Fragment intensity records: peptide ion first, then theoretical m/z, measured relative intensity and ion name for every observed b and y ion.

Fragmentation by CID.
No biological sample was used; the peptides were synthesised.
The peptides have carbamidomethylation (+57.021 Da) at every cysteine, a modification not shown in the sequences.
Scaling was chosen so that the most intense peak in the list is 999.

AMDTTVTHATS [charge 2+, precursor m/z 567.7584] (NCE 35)
203.085	60	b2
207.098	30	y2
318.112	50	b3
415.194	60	y4
419.159	60	b4
429.195	20	b8^2
464.713	90	b9^2
466.720	40	y9^2
515.237	999	b10^2
516.241	689	y5
520.207	70	b5
532.240	60	y10^2
615.310	150	y6
619.276	90	b6
716.357	120	y7
720.323	30	b7
817.405	90	y8
857.382	50	b8
928.419	170	b9
932.432	260	y9
1029.467	110	b10

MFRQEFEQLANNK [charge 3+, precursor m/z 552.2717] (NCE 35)
261.156	60	y2
279.116	40	b2
280.164	20	y5^2
282.142	20	b4^2
344.193	70	y6^2
346.663	50	b5^2
375.199	290	y3
408.714	50	y7^2
420.197	210	b6^2
435.217	60	b3
446.236	999	y4
482.248	70	y8^2
484.718	410	b7^2
546.770	30	y9^2
559.320	350	y5
563.276	40	b4
605.290	420	b9^2
610.799	20	y10^2
640.808	120	b10^2
687.378	380	y6
688.849	230	y11^2
692.318	160	b5
697.830	70	b11^2
754.851	60	b12^2
762.384	220	y12^2
816.421	140	y7
839.387	180	b6
963.489	20	y8
968.429	110	b7
1096.488	50	b8

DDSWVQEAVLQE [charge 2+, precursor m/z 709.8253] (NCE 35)
231.061	25	b2
276.119	202	y2
318.093	38	b3
389.203	519	y3
488.271	379	y4
504.173	114	b4
559.309	405	y5
603.241	594	b5
688.351	569	y6
731.299	278	b6
816.410	784	y7
860.342	354	b7
915.478	253	y8
931.379	455	b8
1030.448	999	b9
1101.557	51	y9
1143.532	417	b10
1271.590	240	b11

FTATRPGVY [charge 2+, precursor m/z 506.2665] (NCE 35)
182.081	100	y1
249.123	270	b2
320.160	10	b3
382.208	40	y7^2
415.730	310	b8^2
421.208	30	b4
432.732	20	y8^2
435.224	340	y4
577.309	360	b5
591.325	70	y5
692.373	200	y6
731.383	10	b7
763.410	999	y7
830.452	230	b8
864.457	50	y8

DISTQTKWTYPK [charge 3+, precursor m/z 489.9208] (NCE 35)
229.118	70	b2
480.743	40	b8^2
576.806	30	y9^2
620.322	999	y10^2
694.356	10	y5

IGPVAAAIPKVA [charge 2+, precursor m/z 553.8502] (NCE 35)
189.123	20	y2
268.166	40	b3
299.700	40	y6^2
317.218	30	y3
335.218	10	y7^2
367.234	110	b4
370.737	20	y8^2
414.271	999	y4
420.271	30	y9^2
438.271	280	b5
459.792	100	b10^2
468.797	739	y10^2
497.308	210	y11^2
509.308	869	b6
527.355	300	y5
580.345	290	b7
598.392	280	y6
669.429	390	y7
693.429	819	b8
740.466	240	y8
790.482	20	b9
839.535	20	y9
918.577	100	b10
936.588	20	y10
993.609	50	y11
1017.646	20	b11

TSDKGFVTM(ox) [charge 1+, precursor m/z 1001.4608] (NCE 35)
304.114	10	b3
366.169	10	y3
432.209	110	b4
489.230	60	b5
513.238	20	y4
570.259	50	y5
636.299	320	b6
698.354	140	y6
735.367	999	b7
813.381	110	y7
836.415	649	b8
900.413	20	y8

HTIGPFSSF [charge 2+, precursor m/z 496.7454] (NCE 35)
166.086	250	y1
253.118	130	y2
253.640	20	b5^2
327.174	20	b6^2
340.150	70	y3
352.198	20	b3
370.690	20	b7^2
409.219	60	b4
414.206	400	b8^2
487.219	999	y4
584.271	20	y5
641.293	30	y6
653.341	110	b6
740.373	140	b7
827.405	360	b8

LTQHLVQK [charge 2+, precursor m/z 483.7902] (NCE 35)
147.113	90	y1
215.139	130	b2
240.632	110	b4^2
275.171	150	y2
312.695	30	y5^2
343.198	20	b3
346.708	20	b6^2
374.240	340	y3
376.724	270	y6^2
410.737	50	b7^2
427.248	999	y7^2
487.324	70	y4
593.341	320	b5
624.383	869	y5
692.409	480	b6
752.441	619	y6
820.468	470	b7
853.489	100	y7

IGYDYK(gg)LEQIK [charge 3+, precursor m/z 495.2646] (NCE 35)
147.113	20	y1
171.113	40	b2
260.197	30	y2
315.695	40	y5^2
334.176	10	b3
388.255	70	y3
427.706	110	b6^2
436.764	190	y6^2
449.203	150	b4
484.248	40	b7^2
517.298	280	y4
518.295	290	y7^2
548.769	10	b8^2
575.809	80	y8^2
612.266	150	b5
612.798	70	b9^2
630.382	559	y5
657.340	410	y9^2
669.340	30	b10^2
685.851	999	y10^2
854.404	70	b6
872.520	10	y6
967.488	10	b7
1224.589	10	b9

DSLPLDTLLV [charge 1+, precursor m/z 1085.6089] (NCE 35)
413.203	300	b4
526.287	40	b5
560.329	30	y5
673.413	230	y6
742.362	50	b7
770.466	30	y7
855.446	40	b8
968.530	999	b9
970.582	20	y9